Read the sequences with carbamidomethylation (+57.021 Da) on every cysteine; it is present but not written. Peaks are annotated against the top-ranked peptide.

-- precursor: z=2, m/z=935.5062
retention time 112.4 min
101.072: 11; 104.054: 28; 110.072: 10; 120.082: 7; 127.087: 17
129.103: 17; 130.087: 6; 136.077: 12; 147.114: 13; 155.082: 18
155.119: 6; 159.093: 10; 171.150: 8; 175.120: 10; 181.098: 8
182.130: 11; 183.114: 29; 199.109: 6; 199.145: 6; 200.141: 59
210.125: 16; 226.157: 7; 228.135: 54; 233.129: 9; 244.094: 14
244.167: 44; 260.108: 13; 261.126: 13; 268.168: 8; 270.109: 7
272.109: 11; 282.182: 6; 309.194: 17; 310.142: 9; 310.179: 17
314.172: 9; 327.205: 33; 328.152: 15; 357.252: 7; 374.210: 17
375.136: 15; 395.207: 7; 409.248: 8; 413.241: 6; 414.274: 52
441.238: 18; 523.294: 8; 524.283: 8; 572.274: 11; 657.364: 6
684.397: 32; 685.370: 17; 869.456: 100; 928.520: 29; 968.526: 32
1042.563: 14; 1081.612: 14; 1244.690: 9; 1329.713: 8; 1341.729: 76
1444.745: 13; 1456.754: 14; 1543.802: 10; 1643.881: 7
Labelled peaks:
ion	m/z
y(1)	147.114
y(2)	244.167
y(3)	357.252
y(6)	684.397
y(8)	928.520
y(9)	1042.563
y(12)	1329.713
y(13)	1444.745
y(14)	1543.802
b(2)	228.135
b(3)	327.205
y(1)-H2O	129.103
y(1)-NH3	130.087
y(2)-H2O	226.157
b(2)-H2O	210.125
b(3)-H2O	309.194
b(3)-NH3	310.179
b(4)-NH3	409.248
b(5)-H2O	523.294
a(1)	101.072
a(2)	200.141
int PTE-H2O	310.142
int VVD	314.172
int PTE	328.152
int VVVD	413.241
int PTEI	441.238
int PFPTE	572.274
F immonium	120.082
Candidates:
#1 QVVVDSSLNPFPTEIPK 0.99
Explained intensity: 44%; Protein match: Altered inheritance of mitochondria protein 18, mitochondrial (CAALFM_C307940WA, A0A1D8PKW5); Protein's organism: Candida albicans; Measured neutral mass: 1868.998 Da

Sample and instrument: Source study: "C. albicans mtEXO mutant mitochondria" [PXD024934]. Species of origin: Candida albicans. Cleaved with trypsin. Instrument: LTQ Orbitrap Elite; fragmentation: HCD.